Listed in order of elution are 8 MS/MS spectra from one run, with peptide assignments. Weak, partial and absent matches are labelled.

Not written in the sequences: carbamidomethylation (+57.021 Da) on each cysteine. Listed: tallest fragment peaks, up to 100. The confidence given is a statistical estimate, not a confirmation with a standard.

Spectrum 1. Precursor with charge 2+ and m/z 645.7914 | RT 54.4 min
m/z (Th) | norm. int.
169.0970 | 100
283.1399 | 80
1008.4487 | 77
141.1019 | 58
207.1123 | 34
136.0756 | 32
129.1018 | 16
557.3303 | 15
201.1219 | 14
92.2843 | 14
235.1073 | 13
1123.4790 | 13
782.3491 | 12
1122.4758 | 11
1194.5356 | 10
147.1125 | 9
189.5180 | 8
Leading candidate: PANPEFSSGPCK
Confidence in the match: 90%
Modified residues: only the fixed ones; Molecular formula: C55H83N15O19S; Precursor error: -2.2 ppm; Bonds covered: 4 of 11; Termini: one end was not made by the enzyme
Labelled peaks:
- 129.1018: y1-H2O
- 141.1019: a2
- 147.1125: y1
- 169.0970: b2
- 207.1123: internal FS-CO
- 235.1073: internal FS
- 283.1399: b3
- 782.3491: y7
- 1008.4487: y9

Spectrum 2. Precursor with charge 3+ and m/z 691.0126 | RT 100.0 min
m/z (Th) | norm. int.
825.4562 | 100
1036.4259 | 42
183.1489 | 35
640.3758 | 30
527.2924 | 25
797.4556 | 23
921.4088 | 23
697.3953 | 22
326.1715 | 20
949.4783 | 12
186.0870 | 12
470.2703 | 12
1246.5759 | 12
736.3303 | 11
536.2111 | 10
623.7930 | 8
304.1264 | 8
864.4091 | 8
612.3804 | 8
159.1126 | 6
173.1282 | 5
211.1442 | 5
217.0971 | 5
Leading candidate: RVVDGIGQPIDGGASLDNCK
Confidence in the match: 90%
Modified residues: only the fixed ones; Molecular formula: C85H143N27O31S; Precursor error: -0.2 ppm; Bonds covered: 9 of 19; Termini: one end was not made by the enzyme
Labelled peaks:
- 183.1489: internal PI-CO
- 186.0870: internal GQ
- 211.1442: internal PI
- 326.1715: internal PID
- 470.2703: b4
- 527.2924: b5
- 536.2111: y4
- 612.3804: a6
- 623.7930: y12^2
- 640.3758: b6
- 697.3953: b7
- 736.3303: y6
- 797.4556: a8
- 825.4562: b8
- 921.4088: y9
- 1036.4259: y10
- 1246.5759: y12

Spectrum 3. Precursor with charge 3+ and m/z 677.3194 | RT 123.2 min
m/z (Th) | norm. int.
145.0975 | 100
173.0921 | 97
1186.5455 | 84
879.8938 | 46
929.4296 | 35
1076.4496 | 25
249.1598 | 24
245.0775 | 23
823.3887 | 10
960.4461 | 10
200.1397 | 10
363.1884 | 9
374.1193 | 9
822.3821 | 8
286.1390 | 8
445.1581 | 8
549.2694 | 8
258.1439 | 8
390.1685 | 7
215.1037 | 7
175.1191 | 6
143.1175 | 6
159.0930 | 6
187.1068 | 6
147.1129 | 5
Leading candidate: TAVDEEAKPEYTFWSEK
Confidence in the match: 99%
Modified residues: none; Molecular formula: C92H132N20O32; Precursor error: +2.3 ppm; Bonds covered: 8 of 16; Termini: one end was not made by the enzyme
Labelled peaks:
- 145.0975: a2
- 147.1129: y1
- 159.0930: immonium W
- 173.0921: b2
- 187.1068: internal VD-CO
- 200.1397: internal AK
- 215.1037: internal VD
- 245.0775: internal DE
- 258.1439: y2-H2O
- 286.1390: internal AVD
- 363.1884: y3
- 374.1193: internal DEE
- 390.1685: internal PEY
- 445.1581: internal DEEA
- 549.2694: y4
- 822.3821: y13^2
- 879.8938: y14^2
- 929.4296: y15^2
- 960.4461: y7
- 1186.5455: y9

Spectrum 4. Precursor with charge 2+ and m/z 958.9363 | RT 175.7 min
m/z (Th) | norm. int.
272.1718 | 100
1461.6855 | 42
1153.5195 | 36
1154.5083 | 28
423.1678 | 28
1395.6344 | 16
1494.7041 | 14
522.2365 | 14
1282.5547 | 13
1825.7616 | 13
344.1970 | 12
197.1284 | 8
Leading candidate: YMQVLEPFFNNM[Oxidation]DPR
Confidence in the match: 55%
Close rivals: YMQVLEPYFNNMDPR (35%)
More than one sequence is compatible with the scan.
Labelled peaks, assuming the first:
- 272.1718: y2
- 423.1678: b3
- 522.2365: b4
- 1153.5195: y9
- 1282.5547: y10
- 1395.6344: y11
- 1494.7041: y12

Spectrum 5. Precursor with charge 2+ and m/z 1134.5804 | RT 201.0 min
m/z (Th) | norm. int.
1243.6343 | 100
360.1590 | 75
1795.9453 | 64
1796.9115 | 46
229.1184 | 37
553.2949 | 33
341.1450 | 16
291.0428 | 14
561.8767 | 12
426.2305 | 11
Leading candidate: EVMIPAGDIVPGDVCLLGLGDK
Confidence in the match: 60%
Close rivals: other (40%)
Labelled peaks:
- 229.1184: b2
- 341.1450: internal PAGD
- 360.1590: b3
- 553.2949: internal PAGDIV
- 1243.6343: y12
- 1795.9453: y18

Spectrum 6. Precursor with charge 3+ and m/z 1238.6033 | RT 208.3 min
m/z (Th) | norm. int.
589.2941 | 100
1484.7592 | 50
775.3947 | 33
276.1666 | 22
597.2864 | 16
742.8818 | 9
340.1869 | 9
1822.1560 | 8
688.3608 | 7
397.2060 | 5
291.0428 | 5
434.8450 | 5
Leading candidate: M[Oxidation]VNPALDGLEGIDSNLTDDEIPLEEQISVPTDTR with an M+1 precursor
Confidence in the match: 50%
Close rivals: other (50%)
Labelled peaks:
- 276.1666: y2
- 340.1869: internal EIP
- 397.2060: internal PALD
- 589.2941: y5
- 597.2864: internal PLEEQ
- 688.3608: y6
- 742.8818: y13^2
- 775.3947: y7
- 1484.7592: y13

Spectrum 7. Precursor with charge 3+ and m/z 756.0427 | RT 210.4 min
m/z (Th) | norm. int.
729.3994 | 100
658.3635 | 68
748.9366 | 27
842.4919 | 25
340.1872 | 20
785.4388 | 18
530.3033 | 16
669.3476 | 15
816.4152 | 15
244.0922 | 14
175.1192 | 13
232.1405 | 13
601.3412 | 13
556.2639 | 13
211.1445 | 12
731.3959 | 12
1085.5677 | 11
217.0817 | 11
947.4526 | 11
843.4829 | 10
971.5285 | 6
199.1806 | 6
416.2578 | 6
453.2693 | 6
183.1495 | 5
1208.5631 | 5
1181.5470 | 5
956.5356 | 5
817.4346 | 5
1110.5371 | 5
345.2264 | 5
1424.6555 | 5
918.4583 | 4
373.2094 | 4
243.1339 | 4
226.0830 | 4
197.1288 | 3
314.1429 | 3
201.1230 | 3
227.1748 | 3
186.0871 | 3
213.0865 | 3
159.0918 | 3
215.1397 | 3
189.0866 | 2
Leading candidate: TDPLELFMYANEIAGANAIGR
Confidence in the match: 99%
Modified residues: none; Molecular formula: C100H156N26O32S; Precursor error: -1.6 ppm; Bonds covered: 16 of 20; Termini: one end was not made by the enzyme
Labelled peaks:
- 175.1192: y1
- 183.1495: internal PL-CO
- 186.0871: internal AN
- 189.0866: a2
- 211.1445: internal PL
- 213.0865: internal DP
- 215.1397: internal LE-CO
- 217.0817: b2
- 226.0830: internal NE-H2O
- 232.1405: y2
- 243.1339: internal LE
- 244.0922: internal NE
- 340.1872: internal PLE
- 345.2264: y3
- 416.2578: y4
- 453.2693: internal PLEL
- 530.3033: y5
- 556.2639: b5
- 601.3412: y6
- 658.3635: y7
- 669.3476: b6
- 729.3994: y8
- 816.4152: b7
- 842.4919: y9
- 947.4526: b8
- 971.5285: y10
- 1085.5677: y11
- 1181.5470: b10
- 1424.6555: b12

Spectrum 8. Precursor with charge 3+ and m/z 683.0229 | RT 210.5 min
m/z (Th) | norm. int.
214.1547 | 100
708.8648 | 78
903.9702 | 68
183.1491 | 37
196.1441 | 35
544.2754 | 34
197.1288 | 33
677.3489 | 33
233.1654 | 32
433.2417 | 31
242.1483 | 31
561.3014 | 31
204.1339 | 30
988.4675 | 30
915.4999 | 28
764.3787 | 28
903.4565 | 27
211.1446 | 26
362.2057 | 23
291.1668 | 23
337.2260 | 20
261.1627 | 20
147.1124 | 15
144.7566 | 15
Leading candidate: QILFEPLFAEYIQAASGK + a sodium ion in place of a proton (+21.982 Da) (site open)
Confidence in the match: 90%
Labelled peaks:
- 147.1124: y1
- 183.1491: internal PL-CO
- 204.1339: y2
- 211.1446: internal PL
- 214.1547: a2
- 242.1483: b2
- 291.1668: y3
- 337.2260: b3-H2O
- 362.2057: y4
- 433.2417: y5
- 544.2754: y6-NH3
- 561.3014: y6
- 677.3489: precursor-NH3^3
- 708.8648: y13^2
- 764.3787: y14-H2O^2
- 903.4565: y16^2
- 988.4675: y9

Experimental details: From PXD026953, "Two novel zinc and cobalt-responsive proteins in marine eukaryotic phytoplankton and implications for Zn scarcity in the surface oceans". Sample conditions: organism: Thalassiosira pseudonana; strain: CCMP1335; material: whole cells; treatment: zinc added (no cobalt); time: log phase; medium: EDTA-buffered trace metal seawater medium. Proteins were digested with trypsin. MS instrument: Q Exactive.